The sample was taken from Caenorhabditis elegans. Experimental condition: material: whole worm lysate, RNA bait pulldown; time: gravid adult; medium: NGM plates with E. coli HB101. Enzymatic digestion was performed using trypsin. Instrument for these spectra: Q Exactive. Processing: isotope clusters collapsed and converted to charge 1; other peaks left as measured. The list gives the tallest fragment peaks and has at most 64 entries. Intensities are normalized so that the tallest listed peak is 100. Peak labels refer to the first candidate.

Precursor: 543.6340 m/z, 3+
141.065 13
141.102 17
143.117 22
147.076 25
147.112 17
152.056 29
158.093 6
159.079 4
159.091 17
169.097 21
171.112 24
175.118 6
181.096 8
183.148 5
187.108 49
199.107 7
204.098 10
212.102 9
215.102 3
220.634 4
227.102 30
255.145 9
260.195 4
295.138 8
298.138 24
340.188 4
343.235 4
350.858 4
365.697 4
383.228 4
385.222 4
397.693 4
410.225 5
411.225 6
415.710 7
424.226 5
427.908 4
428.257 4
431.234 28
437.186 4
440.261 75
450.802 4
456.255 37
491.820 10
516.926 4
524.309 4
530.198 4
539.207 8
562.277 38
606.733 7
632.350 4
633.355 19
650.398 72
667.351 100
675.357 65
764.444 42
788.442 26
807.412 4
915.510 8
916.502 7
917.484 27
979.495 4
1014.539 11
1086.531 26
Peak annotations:
* 175.118 = y1 +R
* 440.261 = y4 +PAP
* 220.634 = y4++
* 650.398 = y6 +PL
* 764.444 = y7 +N
* 385.222 = b3 +RDL
* 456.255 = b4 +A
* 667.351 = b6 +PN
* 979.495 = b9 +PTN
* 158.093 = y1-NH3
* 255.145 = y2-NH3
* 424.226 = b8-H2O++
Ranked matches:
  RDLAPNPTNPLPAPR (99%)
Elemental formula: C71H117N23O21 | Calculated mass: 1627.8794 Da | Share of listed intensity explained: 34% | Cleavages seen: 7 of 14 | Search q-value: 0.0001 | Organism: Caenorhabditis elegans